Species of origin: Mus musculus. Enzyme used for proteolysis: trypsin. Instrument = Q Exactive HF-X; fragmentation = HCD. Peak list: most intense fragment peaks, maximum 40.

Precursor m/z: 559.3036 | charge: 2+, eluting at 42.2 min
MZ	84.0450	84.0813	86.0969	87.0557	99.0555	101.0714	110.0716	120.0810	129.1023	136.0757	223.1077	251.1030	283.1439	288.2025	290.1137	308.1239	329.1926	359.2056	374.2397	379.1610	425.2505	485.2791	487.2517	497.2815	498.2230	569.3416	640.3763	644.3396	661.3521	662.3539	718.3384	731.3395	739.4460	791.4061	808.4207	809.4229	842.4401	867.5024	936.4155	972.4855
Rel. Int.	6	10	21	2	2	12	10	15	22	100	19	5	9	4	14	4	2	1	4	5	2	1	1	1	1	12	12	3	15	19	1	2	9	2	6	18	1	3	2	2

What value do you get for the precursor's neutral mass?
1116.593 Da, from (m/z − 1.00728) × 2.

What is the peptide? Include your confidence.
SYQVAPLSPR
Conf.: 0.99

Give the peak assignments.
mz,ion
136.0757,immonium Y
86.0969,immonium L/I
223.1077,a2
101.0714,immonium Q
640.3763,y6
569.3416,y5
739.4460,y7
84.0450,immonium Q-NH3
251.1030,b2
379.1610,b3
867.5024,y8
425.2505,y8-H2O^2+
359.2056,y3